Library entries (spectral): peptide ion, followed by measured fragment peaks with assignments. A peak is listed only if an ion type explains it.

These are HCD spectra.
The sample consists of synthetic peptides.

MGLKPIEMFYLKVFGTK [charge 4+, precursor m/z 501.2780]
104.0528,17 immonium M
120.0806,16 immonium F
129.1022,31 y(1)-H2O+
136.0756,10 immonium Y
143.1173,6 int. GL-CO
147.1128,5 y(1)+
171.1123,6 int. GL
396.7505,6 y(7)++
478.2856,5 y(8)++
497.0221,7 precursor-NH3++++
497.2742,7 precursor-NH3++++ M+1
551.3199,5 y(5)+
551.8196,6 y(9)++
567.6518,11 y(14)+++
624.3547,100 y(16)+++
679.4125,6 y(6)+
769.4319,5 b(7)+
786.9242,28 y(13)++
1102.6239,5 y(9)+
Match probability: 99%

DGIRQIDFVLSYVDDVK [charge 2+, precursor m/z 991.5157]
129.1018,3 y(1)-H2O+
130.0864,2 y(1)-NH3+
136.0756,2 immonium Y
147.1127,9 y(1)+
246.1808,31 y(2)+
361.2079,13 y(3)+
442.2456,2 b(4)+
476.2338,8 y(4)+
575.3032,5 y(5)+
613.8263,6 b(11)-H2O++
683.3821,5 b(6)+
695.3567,3 b(12)-H2O++
704.3685,2 b(12)++
738.3677,3 y(6)+
798.4099,27 b(7)+
825.4004,6 y(7)+
868.9348,7 b(15)++
918.4658,3 b(16)++
934.0035,100 y(16)++
938.4819,6 y(8)+
945.4842,4 b(8)+
982.5124,23 precursor-H2O++
983.0071,48 precursor-NH3++
1037.5444,3 y(9)+
1044.5392,9 b(9)+
1157.6329,10 b(10)+
1184.6188,16 y(10)+
1244.6683,5 b(11)+
1407.7278,4 b(12)+
1506.8026,4 b(13)+
1621.8318,8 b(14)+
1736.8547,22 b(15)+
1835.9333,5 b(16)+
Match probability: 99%

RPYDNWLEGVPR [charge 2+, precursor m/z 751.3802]
112.0852,26 immonium R-NH3
136.0741,37 immonium Y
157.1066,29 y(1)-H2O+
158.0903,21 y(1)-NH3+
159.0907,38 immonium W
175.1187,89 y(1)+
237.1308,20 b(2)-NH3+
255.1450,66 y(2)-NH3+
272.1724,42 y(2)+
354.2115,14 y(3)-NH3+
428.2595,56 y(4)+
515.2190,27 b(4)-NH3+
532.2512,54 b(4)+
557.3001,14 y(5)+
670.3817,15 y(6)+
742.3571,29 precursor-H2O++
742.8671,100 precursor-NH3++
832.3661,20 b(6)+
856.4558,18 y(7)+
970.5110,60 y(8)+
1074.4867,16 b(8)+
1131.4994,25 b(9)+
1202.5862,34 a(10)+
1230.5735,21 b(10)+
1248.5856,21 y(10)+
1345.6616,39 y(11)+
Match probability: 99%